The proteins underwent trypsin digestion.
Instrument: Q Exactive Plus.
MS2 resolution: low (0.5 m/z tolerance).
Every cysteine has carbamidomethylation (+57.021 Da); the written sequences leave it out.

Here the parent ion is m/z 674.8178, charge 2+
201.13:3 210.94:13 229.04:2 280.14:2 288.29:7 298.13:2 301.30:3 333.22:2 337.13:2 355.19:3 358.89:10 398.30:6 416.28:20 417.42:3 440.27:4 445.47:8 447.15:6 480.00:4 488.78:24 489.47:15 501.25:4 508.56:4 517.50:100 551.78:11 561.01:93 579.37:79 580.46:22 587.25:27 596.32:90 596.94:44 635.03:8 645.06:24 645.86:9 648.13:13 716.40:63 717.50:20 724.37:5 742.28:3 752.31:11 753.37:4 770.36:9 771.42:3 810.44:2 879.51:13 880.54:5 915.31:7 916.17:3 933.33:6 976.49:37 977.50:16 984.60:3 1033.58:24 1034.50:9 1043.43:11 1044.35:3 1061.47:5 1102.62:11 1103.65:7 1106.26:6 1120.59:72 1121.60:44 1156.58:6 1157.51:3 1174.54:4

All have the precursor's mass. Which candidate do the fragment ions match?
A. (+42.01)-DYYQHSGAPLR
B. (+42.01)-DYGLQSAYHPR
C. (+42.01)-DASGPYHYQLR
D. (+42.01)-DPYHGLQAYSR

Selected: C, (+42.01)-DASGPYHYQLR. Matching the b and y ions to the spectrum gives 5 for A, 2 for B, 19 for C and 2 for D.

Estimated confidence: 0.85
Ion assignments: 517.50: y8^2+, 561.01: y9^2+, 596.32: y10^2+, 579.37: y4, 1120.59: y9, 716.40: y5, 1121.60: y9 M+1, 976.49: y7, 488.78: y7^2+, 1033.58: y8, 580.46: y4 M+1, 416.28: y3, 717.50: y5 M+1, 977.50: y7 M+1, 879.51: y6, 551.78: y9-18^2+, 752.31: b7-18, 1102.62: y9-18, 1043.43: b9-18, 358.89: y5^2+, 770.36: b7, 1034.50: y8 M+1, 915.31: b8-18, 933.33: b8, 398.30: y3-18, 1156.58: b10-18, 1061.47: b9, 880.54: y6 M+1, 1174.54: b10, 440.27: y6^2+, 753.37: b7-18 M+1, 916.17: b8-18 M+1, 201.13: a2, 417.42: y3 M+1, 771.42: b7 M+1, 355.19: b4-18, 229.04: b2, 298.13: b3-18